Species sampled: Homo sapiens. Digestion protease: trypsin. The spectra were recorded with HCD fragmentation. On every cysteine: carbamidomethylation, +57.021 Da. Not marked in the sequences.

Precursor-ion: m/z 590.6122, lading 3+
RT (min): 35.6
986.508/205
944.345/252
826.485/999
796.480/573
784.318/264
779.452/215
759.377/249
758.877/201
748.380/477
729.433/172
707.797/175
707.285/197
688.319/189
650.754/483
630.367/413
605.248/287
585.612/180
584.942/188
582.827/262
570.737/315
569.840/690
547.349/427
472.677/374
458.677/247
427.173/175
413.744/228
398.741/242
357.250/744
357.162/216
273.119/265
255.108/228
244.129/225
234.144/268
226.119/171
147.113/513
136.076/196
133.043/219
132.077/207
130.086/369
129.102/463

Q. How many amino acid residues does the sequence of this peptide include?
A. The peptide is 14 residues long.

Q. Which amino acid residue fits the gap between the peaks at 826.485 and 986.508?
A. Peak-to-peak difference 160.023; matches cysteine (C) with carbamidomethylation, residue mass 160.031.

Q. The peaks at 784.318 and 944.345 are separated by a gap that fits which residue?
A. Here the gap is 160.027, a match for cysteine (C) with carbamidomethylation with its residue mass of 160.031.

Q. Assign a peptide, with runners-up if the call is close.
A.
1. NCTRHDCPVCLPLK	99%

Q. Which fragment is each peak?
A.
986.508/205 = y8
944.345/252 = b7
826.485/999 = y7
796.480/573 = unassigned
784.318/264 = b6
779.452/215 = unassigned
759.377/249 = unassigned
758.877/201 = unassigned
748.380/477 = y12²⁺
729.433/172 = y6
707.797/175 = unassigned
707.285/197 = unassigned
688.319/189 = unassigned
650.754/483 = b10²⁺
630.367/413 = y5
605.248/287 = unassigned
585.612/180 = unassigned
584.942/188 = p-NH3³⁺
582.827/262 = unassigned
570.737/315 = b9²⁺
569.840/690 = unassigned
547.349/427 = unassigned
472.677/374 = b7²⁺
458.677/247 = unassigned
427.173/175 = unassigned
413.744/228 = y7²⁺
398.741/242 = unassigned
357.250/744 = y3
357.162/216 = int(CPV)
273.119/265 = unassigned
255.108/228 = unassigned
244.129/225 = unassigned
234.144/268 = unassigned
226.119/171 = unassigned
147.113/513 = y1
136.076/196 = unassigned
133.043/219 = C(cam) immonium
132.077/207 = unassigned
130.086/369 = y1-NH3
129.102/463 = y1-H2O

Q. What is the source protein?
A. Histone acetyltransferase p300 (EP300, Q09472), residues 405 to 418 (other genes whose proteins hold it: 1).